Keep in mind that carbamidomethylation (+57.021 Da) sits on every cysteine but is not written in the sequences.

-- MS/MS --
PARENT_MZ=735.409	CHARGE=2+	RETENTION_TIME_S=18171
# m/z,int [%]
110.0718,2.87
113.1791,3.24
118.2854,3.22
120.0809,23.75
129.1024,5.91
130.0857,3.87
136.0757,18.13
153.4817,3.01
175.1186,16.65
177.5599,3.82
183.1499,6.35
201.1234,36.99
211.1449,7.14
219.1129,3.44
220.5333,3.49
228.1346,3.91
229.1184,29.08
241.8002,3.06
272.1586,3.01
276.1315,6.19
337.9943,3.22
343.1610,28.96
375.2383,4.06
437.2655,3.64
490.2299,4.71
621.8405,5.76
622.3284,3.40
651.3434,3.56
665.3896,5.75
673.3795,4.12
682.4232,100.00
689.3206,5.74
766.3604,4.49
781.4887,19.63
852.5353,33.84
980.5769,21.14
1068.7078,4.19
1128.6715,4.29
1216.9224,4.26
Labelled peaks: 175.1186 = y1; 375.2383 = y3; 682.4232 = y6; 781.4887 = y7; 852.5353 = y8; 980.5769 = y9; 229.1184 = b2; 343.1610 = b3; 490.2299 = b4; 689.3206 = b6; 665.3896 = y6-17; 201.1234 = a2; 183.1499 = int(PI-28); 211.1449 = int(PI); 228.1346 = int(LN); 276.1315 = int(FQ); 120.0809 = immonium F
Suggested sequence: DLNFQAVPPILSR, probability 0.99
Chemical formula: C67H108N18O19; Calculated monoisotopic mass: 1468.8038 Da; Matched intensity: 78%; Backbone bonds with an ion: 8 of 12; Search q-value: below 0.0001; Protein: Vacuolar protein sorting-associated protein 33A (TRIADDRAFT_57259, B3RYY4); Residues: 312-324; Precursor neutral mass: 1468.803 Da; Stretches of unproven order: D1-L2, P8-I10, L11-S12

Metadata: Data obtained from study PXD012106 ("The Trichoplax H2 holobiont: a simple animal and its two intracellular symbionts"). Biological source: Trichoplax sp. H2. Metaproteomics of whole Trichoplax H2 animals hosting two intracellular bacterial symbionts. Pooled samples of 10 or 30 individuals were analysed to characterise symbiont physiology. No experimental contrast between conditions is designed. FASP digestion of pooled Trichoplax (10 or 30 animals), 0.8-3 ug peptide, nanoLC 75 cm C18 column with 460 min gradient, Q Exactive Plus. Experimental condition: material: whole animals. Digested with trypsin. Spectra were acquired by HCD fragmentation.